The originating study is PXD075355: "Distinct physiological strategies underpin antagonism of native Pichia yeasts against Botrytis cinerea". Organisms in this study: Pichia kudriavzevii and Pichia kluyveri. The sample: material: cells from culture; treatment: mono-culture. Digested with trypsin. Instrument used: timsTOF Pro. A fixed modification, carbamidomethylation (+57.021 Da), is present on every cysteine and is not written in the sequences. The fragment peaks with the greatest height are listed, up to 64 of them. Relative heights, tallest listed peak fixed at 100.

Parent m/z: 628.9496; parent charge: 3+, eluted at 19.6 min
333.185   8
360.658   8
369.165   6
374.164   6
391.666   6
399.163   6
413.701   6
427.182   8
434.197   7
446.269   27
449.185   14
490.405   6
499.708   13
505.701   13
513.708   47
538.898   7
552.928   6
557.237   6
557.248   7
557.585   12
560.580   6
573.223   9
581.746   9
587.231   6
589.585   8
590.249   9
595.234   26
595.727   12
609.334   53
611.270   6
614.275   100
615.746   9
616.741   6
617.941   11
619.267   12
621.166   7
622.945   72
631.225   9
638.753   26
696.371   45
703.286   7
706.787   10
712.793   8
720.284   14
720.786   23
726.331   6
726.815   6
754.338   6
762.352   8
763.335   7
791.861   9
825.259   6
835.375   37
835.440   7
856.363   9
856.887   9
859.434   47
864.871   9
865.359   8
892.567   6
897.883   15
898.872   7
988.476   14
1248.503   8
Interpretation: TNSLISQDEYSYISAR plus a potassium ion in place of a proton (+37.956 Da), site not determined
Probability correct: 90%
Alternatives: none
Precursor neutral mass: 1883.827 Da
Matched peaks:
333.185   8 y3
360.658   8 ?
369.165   6 ?
374.164   6 ?
391.666   6 ?
399.163   6 ?
413.701   6 ?
427.182   8 ?
434.197   7 ?
446.269   27 y4
449.185   14 ?
490.405   6 ?
499.708   13 ?
505.701   13 ?
513.708   47 ?
538.898   7 ?
552.928   6 ?
557.237   6 ?
557.248   7 ?
557.585   12 ?
560.580   6 ?
573.223   9 ?
581.746   9 ?
587.231   6 ?
589.585   8 ?
590.249   9 ?
595.234   26 ?
595.727   12 ?
609.334   53 y5
611.270   6 ?
614.275   100 ?
615.746   9 ?
616.741   6 ?
617.941   11 ?
619.267   12 ?
621.166   7 ?
622.945   72 prec-H2O^3
631.225   9 ?
638.753   26 ?
696.371   45 y6
703.286   7 ?
706.787   10 ?
712.793   8 ?
720.284   14 ?
720.786   23 ?
726.331   6 ?
726.815   6 y12-NH3^2
754.338   6 ?
762.352   8 ?
763.335   7 ?
791.861   9 y13^2
825.259   6 ?
835.375   37 y14^2
835.440   7 ?
856.363   9 ?
856.887   9 ?
859.434   47 y7
864.871   9 ?
865.359   8 ?
892.567   6 ?
897.883   15 ?
898.872   7 ?
988.476   14 y8
1248.503   8 ?